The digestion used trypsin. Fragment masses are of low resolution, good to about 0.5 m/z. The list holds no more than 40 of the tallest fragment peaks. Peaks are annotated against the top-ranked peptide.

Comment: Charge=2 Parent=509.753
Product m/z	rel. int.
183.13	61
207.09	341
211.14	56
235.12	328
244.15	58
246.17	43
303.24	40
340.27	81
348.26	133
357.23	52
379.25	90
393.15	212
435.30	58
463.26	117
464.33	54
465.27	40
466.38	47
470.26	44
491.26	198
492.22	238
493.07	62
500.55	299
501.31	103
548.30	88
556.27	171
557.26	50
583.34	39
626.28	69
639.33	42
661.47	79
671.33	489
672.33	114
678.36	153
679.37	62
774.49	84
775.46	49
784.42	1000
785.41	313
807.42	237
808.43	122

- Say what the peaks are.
  246.17 y2 +AR; 393.15 y3 +F; 556.27 y4 +Y; 671.33 y5 +D; 784.42 y6 +L; 466.38 y7^2 +F; 235.12 b2 +SF; 348.26 b3 +L; 463.26 b4 +D; 626.28 b5 +Y; 207.09 a2; 435.30 a4; 557.26 y4+i; 672.33 y5+i; 785.41 y6+i

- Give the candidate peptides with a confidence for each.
  - SFLDYFAR - 0.99

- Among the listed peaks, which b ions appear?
  b2, b3, b4 and b5.

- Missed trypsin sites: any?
  Zero missed sites.

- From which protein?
  Inactive hydroxysteroid dehydrogenase-like protein 1 (CGI_10001310, K1PEM6), residues 285 to 292.

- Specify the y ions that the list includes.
  y2, y3, y4, y5, y6 and y7.